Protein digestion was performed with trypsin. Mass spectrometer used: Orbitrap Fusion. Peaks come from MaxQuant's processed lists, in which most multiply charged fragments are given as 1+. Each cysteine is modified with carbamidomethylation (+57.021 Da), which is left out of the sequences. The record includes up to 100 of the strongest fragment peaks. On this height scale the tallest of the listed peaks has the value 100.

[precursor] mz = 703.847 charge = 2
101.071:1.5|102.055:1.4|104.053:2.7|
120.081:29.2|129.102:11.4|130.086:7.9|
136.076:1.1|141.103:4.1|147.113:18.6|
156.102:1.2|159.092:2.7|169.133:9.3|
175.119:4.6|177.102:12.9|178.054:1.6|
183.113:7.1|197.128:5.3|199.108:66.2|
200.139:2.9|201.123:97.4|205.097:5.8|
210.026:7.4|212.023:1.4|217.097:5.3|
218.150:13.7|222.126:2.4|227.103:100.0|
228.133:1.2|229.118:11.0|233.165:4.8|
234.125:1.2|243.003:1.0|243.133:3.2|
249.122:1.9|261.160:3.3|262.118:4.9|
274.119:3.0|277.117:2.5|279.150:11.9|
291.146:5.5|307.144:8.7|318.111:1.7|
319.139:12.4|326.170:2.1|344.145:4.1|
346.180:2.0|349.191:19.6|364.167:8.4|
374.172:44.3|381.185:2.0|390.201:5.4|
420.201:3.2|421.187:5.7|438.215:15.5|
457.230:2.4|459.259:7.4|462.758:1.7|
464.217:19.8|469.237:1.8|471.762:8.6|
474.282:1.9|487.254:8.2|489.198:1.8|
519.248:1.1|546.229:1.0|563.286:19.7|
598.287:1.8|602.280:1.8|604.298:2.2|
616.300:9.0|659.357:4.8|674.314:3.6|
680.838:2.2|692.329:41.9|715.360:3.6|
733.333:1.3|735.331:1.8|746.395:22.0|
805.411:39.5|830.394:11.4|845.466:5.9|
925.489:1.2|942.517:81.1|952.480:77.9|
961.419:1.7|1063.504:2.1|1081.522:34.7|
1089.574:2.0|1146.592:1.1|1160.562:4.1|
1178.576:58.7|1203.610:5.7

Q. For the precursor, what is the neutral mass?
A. Taking the proton mass 1.00728 off the m/z and then multiplying by 2 gives 1405.679 Da.

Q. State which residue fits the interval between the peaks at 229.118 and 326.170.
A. Measured gap 97.052 versus residue mass 97.053: a match to proline (P).

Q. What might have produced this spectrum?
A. DLPEFIEVDMAK (near certain, 99%)

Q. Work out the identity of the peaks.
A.
* 102.055 = Imm-E
* 104.053 = Imm-M
* 120.081 = Imm-F
* 129.102 = y1-H2O
* 130.086 = y1-NH3
* 147.113 = y1
* 199.108 = int(PE-CO)
* 200.139 = y2-H2O
* 201.123 = a2
* 218.150 = y2
* 227.103 = int(PE)
* 229.118 = b2
* 233.165 = int(FI-CO)
* 243.133 = int(IE)
* 249.122 = int(EF-CO)
* 261.160 = int(FI)
* 277.117 = int(EF)
* 318.111 = int(DMA)
* 326.170 = b3
* 344.145 = int(EVD)
* 349.191 = y3
* 374.172 = int(PEF)
* 390.201 = int(EFI)
* 457.230 = int(IEVD)
* 464.217 = y4
* 487.254 = int(LPEF)
* 519.248 = int(EFIE)
* 563.286 = y5
* 602.280 = b5
* 616.300 = int(PEFIE)
* 674.314 = y6-H2O
* 692.329 = y6
* 715.360 = b6
* 805.411 = y7
* 952.480 = y8
* 1063.504 = y9-H2O
* 1081.522 = y9
* 1160.562 = y10-H2O
* 1178.576 = y10

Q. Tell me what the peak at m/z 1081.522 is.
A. The ion observed at m/z 1081.522 is y9. It represents the last 9 residues (EFIEVDMAK), charge 1+.

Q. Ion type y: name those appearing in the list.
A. y1, y2, y3, y4, y5, y6, y7, y8, y9 and y10.

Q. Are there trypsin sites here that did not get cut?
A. Missed sites: 0.